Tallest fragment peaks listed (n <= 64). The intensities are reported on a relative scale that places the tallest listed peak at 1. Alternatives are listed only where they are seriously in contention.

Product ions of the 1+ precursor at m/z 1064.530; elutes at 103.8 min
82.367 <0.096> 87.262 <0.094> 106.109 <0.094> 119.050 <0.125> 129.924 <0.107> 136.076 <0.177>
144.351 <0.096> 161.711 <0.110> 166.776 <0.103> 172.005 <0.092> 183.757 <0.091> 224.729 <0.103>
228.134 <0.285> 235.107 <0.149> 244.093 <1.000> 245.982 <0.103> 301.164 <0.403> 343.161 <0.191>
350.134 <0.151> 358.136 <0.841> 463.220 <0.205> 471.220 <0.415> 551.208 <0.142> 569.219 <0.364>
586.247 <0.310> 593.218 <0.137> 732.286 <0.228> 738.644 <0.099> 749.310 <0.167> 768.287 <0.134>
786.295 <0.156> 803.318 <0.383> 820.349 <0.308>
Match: NENLDYAIL
Confidence in the match: very strong, 99%
Chemical formula: C47H73N11O17 | Theoretical neutral mass: 1063.5186 Da | Bond coverage: 6 of 8 | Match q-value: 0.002 | Source protein: Serine protease FAM111B (FAM111B, Q6SJ93) | Protein's organism: Homo sapiens | Measured neutral mass: 1063.523 Da
Annotated peaks: {"136.08": "Y immonium", "228.13": "internal-NL", "235.11": "internal-YA", "244.09": "b2", "343.16": "internal-NLD", "350.13": "internal-DYA", "358.14": "b3", "463.22": "internal-LDYA", "471.22": "b4", "569.22": "b5-17", "586.25": "b5", "732.29": "b6-17", "749.31": "b6", "803.32": "b7-17", "820.35": "b7"}

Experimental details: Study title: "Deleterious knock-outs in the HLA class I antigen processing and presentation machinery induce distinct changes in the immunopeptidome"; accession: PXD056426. The sample was sourced from Homo sapiens. Enzyme: none (no digestion step). Note that the data were acquired on Q Exactive HF with HCD fragmentation.